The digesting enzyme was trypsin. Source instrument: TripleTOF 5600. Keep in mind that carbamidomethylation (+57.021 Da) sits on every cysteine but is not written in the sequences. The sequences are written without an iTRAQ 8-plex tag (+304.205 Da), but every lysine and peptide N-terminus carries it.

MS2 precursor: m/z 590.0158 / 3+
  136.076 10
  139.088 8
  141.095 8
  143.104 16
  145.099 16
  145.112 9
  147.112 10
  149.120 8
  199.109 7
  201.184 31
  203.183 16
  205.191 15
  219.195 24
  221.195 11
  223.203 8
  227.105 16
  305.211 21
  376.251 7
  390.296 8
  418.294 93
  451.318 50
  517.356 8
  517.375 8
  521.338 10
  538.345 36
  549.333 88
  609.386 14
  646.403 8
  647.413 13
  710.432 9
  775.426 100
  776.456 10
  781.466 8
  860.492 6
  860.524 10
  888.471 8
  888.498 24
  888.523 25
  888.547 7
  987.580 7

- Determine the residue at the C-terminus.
  K (lysine).

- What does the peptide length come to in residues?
  Its length is 11 residues.

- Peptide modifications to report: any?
  Negative.

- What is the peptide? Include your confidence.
  LMPEIVATASK - high

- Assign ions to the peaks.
  - 305.211: tag ion
- 390.296: a1
- 418.294: b1
- 451.318: y1
- 521.338: a2
- 538.345: y2
- 549.333: b2
- 609.386: y3
- 710.432: y4
- 775.426: b4
- 781.466: y5
- 888.523: b5
- 987.580: b6

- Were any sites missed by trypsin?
  None.

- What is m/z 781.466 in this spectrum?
  m/z 781.466 is identified as y5, representing the last 5 residues (ATASK), charge 1+.

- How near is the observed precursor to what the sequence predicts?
  Theory gives m/z 590.0215; the error is then -9.6 ppm.

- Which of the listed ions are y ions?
  y1, y2, y3, y4 and y5.